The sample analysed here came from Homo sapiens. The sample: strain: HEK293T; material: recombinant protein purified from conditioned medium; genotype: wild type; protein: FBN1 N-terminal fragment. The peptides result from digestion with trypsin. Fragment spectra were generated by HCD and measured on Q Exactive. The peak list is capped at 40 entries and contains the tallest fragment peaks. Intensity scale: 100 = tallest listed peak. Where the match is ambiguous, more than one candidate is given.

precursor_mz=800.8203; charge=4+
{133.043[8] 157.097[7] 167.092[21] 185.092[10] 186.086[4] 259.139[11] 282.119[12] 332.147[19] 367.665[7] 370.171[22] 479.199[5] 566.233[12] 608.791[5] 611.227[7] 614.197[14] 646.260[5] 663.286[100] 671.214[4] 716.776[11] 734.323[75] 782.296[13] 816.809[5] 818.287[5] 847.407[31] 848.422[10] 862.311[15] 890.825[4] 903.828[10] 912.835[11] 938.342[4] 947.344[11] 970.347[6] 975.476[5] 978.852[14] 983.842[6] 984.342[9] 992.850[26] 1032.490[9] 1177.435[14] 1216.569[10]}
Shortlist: {"H(cam)SC(cam)GDGFC(cam)SRPNMC(cam)TC(cam)PSGQIAPSC(cam)GSR": "low", "(cam)-HSC(cam)GDGFC(cam)SRPNMC(cam)TC(cam)PSGQIAPSC(cam)GSR": "very low"}
The site of the modification is ambiguous.
Labelled peaks for the leading candidate:
- 133.043: immonium C(cam)
- 157.097: internal PS-CO
- 167.092: a1+
- 185.092: internal PS
- 186.086: internal GQ
- 282.119: b2+
- 332.147: y6++
- 367.665: y7++
- 370.171: internal PSGQ
- 479.199: y4+
- 566.233: y5+
- 608.791: y12++
- 611.227: b10++
- 614.197: b5+
- 646.260: y6-NH3+
- 663.286: y6+
- 671.214: b6+
- 716.776: b12++
- 734.323: y7+
- 782.296: b13++
- 818.287: b7+
- 847.407: y8+
- 862.311: b14++
- 903.828: b15-H2O++
- 912.835: b15++
- 983.842: b16-H2O++
- 984.342: b16-NH3++
- 992.850: b16++
- 1032.490: y10+
- 1177.435: b20++
- 1216.569: y12+